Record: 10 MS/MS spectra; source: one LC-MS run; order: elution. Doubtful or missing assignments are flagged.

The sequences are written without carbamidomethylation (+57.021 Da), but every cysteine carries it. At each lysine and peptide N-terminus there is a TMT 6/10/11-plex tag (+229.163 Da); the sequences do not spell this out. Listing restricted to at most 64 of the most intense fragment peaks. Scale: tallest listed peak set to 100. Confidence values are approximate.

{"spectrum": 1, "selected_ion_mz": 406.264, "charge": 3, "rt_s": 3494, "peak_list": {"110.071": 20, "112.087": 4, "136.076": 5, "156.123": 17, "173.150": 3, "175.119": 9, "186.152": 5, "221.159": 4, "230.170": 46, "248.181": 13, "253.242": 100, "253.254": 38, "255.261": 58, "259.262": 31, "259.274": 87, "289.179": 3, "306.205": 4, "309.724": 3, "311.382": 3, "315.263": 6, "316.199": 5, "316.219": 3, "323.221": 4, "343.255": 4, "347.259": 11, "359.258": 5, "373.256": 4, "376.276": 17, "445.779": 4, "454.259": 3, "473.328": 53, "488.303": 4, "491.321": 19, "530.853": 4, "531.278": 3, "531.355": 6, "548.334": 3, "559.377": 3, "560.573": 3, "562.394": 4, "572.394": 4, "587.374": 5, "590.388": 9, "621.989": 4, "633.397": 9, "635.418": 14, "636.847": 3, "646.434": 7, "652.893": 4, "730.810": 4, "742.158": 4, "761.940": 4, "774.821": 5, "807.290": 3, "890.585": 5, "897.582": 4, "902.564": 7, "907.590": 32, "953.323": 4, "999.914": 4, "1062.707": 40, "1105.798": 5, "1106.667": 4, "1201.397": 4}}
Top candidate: unassigned

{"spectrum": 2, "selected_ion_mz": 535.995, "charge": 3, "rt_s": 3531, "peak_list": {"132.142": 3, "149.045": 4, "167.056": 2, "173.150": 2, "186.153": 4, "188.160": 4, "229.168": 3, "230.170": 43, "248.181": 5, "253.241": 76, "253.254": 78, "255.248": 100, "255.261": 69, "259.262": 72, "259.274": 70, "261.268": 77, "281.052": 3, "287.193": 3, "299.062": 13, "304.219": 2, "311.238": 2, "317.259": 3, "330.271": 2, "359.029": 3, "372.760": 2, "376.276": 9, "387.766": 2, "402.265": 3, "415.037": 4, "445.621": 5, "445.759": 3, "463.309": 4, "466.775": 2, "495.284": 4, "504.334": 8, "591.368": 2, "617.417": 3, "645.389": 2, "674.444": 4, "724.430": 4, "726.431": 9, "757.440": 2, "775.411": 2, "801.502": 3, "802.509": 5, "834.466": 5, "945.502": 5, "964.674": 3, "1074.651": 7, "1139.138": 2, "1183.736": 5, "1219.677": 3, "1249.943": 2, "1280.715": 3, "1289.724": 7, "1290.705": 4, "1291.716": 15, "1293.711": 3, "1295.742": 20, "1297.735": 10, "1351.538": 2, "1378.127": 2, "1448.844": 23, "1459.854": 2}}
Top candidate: GKQCGIQK [very likely]
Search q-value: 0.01; Protein match: Small subunit ribosomal protein S34 (MGAL_10B074684, A0A8B6HMQ1); Taxon: Mytilus galloprovincialis
Fragment annotation: 230.170 [intact tag], 287.193 [b1], 376.276 [y1], 466.775 [b4²⁺], 495.284 [b5²⁺], 504.334 [y2], 617.417 [y3], 674.444 [y4], 834.466 [y5], 945.502 [y6-NH3]

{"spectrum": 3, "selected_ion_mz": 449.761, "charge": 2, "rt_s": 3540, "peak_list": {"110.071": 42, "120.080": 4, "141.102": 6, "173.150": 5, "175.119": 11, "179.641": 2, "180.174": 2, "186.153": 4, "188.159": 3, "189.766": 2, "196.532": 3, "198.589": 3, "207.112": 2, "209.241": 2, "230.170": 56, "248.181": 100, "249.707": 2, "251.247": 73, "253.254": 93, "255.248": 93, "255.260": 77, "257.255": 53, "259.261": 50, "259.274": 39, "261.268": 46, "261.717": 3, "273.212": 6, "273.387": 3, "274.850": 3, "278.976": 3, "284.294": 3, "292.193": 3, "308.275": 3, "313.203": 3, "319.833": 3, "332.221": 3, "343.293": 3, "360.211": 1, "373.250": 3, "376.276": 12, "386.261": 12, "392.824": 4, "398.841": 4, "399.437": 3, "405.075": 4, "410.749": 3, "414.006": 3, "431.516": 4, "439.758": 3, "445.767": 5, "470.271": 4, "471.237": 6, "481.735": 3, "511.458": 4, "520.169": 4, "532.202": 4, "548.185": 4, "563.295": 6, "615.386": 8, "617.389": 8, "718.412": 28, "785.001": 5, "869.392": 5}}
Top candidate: unknown

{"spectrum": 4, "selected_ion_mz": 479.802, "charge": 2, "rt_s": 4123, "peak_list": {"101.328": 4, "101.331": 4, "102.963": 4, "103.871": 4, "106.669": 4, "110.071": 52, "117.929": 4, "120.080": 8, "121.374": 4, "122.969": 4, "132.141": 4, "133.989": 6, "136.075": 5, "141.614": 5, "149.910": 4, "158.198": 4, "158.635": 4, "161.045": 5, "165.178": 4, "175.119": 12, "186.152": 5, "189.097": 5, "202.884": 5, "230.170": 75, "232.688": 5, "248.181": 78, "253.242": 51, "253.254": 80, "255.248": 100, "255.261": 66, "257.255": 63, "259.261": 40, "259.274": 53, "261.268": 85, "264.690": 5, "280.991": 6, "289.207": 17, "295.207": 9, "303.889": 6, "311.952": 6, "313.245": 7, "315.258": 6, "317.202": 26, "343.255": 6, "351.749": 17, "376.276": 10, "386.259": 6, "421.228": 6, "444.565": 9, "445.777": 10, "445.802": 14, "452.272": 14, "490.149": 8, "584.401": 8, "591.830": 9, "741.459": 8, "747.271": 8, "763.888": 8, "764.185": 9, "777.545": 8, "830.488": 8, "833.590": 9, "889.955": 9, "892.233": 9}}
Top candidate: unidentified

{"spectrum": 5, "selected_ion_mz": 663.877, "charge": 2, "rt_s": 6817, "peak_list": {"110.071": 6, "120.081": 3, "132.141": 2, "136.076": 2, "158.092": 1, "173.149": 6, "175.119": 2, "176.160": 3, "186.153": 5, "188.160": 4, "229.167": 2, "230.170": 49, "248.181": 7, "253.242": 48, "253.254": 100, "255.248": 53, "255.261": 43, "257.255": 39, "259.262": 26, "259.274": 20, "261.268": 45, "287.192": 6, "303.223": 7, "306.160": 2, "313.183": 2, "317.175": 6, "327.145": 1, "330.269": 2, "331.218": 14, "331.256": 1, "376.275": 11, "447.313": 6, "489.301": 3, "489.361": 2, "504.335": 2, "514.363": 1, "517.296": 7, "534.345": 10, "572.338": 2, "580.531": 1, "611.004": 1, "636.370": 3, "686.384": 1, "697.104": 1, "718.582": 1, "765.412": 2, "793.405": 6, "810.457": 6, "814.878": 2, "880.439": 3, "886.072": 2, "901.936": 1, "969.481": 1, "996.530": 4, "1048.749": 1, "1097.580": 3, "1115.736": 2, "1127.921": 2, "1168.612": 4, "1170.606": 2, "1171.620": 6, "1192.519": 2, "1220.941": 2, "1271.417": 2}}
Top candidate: TWFESAK [toss-up]
Fragment annotation: 120.081 [imm. F], 230.170 [intact tag], 303.223 [a1], 331.218 [b1], 376.275 [y1], 447.313 [y2], 489.301 [a2], 517.296 [b2], 534.345 [y3], 636.370 [a3], 765.412 [a4], 793.405 [b4], 810.457 [y5], 880.439 [b5], 996.530 [y6]

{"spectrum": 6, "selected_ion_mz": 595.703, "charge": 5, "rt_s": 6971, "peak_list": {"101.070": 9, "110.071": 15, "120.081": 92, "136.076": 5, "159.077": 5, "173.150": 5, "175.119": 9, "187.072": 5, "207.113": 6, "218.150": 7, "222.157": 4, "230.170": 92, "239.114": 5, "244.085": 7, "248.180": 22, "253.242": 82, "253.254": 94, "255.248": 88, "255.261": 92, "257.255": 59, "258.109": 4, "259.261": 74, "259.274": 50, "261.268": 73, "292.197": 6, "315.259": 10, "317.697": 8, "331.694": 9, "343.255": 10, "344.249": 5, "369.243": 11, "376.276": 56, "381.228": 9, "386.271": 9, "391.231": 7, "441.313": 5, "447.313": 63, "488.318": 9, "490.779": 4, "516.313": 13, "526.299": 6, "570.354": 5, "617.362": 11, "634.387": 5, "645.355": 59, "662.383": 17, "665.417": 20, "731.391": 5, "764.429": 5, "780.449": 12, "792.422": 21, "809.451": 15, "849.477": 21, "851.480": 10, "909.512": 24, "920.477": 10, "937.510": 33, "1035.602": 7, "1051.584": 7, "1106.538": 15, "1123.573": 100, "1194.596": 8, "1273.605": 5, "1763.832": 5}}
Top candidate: unknown
A peptide near this m/z would explain some peaks: RFEFQADAFAK/3 at m/z 596.67, with 376.276 [y1], 447.313 [y2], 662.383 [b3], 665.417 [y4], 780.449 [y5], 809.451 [b4], 851.480 [y6], 937.510 [b5], 1123.573 [b7]

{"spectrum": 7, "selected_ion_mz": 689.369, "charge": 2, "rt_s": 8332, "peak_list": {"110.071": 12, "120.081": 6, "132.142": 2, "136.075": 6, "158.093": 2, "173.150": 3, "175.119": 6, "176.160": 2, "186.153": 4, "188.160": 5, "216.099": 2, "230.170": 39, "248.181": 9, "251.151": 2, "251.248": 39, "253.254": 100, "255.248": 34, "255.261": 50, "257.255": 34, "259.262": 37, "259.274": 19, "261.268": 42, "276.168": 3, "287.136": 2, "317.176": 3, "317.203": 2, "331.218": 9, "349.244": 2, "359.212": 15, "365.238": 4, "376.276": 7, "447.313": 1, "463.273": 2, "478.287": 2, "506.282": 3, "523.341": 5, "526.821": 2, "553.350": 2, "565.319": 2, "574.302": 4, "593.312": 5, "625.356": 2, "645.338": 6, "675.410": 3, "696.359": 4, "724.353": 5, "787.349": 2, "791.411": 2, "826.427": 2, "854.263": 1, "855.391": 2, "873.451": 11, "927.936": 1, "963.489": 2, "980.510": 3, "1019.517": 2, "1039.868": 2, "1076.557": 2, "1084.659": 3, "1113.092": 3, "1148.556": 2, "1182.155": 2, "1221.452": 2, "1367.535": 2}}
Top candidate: EFSMMFK [likely]
Fragment annotation: 120.081 [imm. F], 230.170 [intact tag], 331.218 [a1], 359.212 [b1], 376.276 [y1], 478.287 [a2], 506.282 [b2], 523.341 [y2], 565.319 [a3], 593.312 [b3], 696.359 [a4], 724.353 [b4], 855.391 [b5], 1019.517 [y6]

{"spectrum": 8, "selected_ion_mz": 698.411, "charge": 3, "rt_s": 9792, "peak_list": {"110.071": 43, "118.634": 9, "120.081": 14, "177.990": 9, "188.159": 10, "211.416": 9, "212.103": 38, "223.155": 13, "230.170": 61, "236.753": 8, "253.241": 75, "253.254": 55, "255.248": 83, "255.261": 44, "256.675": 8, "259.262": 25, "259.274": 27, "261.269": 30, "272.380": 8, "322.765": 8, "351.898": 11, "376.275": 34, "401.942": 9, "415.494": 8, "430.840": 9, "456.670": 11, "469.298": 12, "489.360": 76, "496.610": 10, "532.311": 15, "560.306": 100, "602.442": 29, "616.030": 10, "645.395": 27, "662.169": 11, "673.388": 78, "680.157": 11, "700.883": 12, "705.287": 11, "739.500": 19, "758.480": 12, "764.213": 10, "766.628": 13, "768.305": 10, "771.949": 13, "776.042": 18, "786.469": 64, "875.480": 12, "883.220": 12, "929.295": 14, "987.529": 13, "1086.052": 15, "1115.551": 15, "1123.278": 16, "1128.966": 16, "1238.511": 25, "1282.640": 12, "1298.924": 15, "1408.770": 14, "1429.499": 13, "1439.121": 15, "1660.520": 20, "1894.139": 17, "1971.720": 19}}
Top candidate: LGCLLPNIEDHLLK [very likely]
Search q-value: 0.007
Fragment annotation: 110.071 [imm. H], 230.170 [intact tag], 376.275 [y1], 489.360 [y2], 532.311 [a3], 560.306 [b3], 602.442 [y3], 645.395 [a4], 673.388 [b4], 739.500 [y4], 758.480 [a5], 786.469 [b5]

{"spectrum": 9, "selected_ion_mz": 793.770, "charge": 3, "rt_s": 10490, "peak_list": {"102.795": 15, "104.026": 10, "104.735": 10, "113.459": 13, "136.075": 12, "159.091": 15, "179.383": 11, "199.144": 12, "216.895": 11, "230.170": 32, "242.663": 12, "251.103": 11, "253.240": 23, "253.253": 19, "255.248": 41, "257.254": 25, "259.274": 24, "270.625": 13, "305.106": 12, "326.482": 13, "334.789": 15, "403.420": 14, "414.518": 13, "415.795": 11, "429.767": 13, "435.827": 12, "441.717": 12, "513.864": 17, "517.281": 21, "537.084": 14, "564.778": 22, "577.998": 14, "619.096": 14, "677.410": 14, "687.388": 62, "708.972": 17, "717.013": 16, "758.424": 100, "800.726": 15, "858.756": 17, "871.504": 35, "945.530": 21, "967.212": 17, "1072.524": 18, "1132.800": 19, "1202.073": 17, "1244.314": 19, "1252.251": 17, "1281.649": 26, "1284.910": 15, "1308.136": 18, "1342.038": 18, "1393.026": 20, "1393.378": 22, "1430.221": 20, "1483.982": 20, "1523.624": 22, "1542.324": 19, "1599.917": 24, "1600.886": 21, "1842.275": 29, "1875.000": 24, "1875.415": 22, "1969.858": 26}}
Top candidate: GETIGAIVQPLPYSYLICR [likely]
Fragment annotation: 136.075 [imm. Y], 230.170 [intact tag], 517.281 [b3], 687.388 [b5], 758.424 [b6], 871.504 [b7]

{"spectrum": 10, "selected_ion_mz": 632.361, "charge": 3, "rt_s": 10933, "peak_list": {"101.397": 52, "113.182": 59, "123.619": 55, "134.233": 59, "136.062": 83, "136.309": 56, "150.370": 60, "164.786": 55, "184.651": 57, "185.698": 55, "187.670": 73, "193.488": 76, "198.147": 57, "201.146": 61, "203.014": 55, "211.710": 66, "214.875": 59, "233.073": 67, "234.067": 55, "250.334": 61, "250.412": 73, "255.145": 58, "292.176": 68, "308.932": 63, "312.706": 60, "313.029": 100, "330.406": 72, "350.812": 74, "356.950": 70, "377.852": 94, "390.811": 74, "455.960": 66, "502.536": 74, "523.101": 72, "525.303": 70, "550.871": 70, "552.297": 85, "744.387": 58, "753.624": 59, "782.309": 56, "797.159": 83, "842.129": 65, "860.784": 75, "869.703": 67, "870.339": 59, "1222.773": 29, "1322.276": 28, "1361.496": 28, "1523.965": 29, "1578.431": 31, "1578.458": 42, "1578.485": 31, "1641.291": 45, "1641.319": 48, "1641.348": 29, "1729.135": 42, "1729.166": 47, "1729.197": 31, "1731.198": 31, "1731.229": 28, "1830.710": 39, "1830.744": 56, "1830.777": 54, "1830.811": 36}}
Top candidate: not identified

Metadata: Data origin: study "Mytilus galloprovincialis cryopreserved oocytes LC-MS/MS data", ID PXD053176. The sample was sourced from Mytilus galloprovincialis. Sample details: material: oocytes; multiplexed conditions: seawater control, DMSO 1.5 M, ethylene glycol 1.5 M, each cryoprotectant with flash freezing or monitored slow freezing; fraction: 7. Digest: trypsin. Instrument of acquisition: LTQ Orbitrap Elite.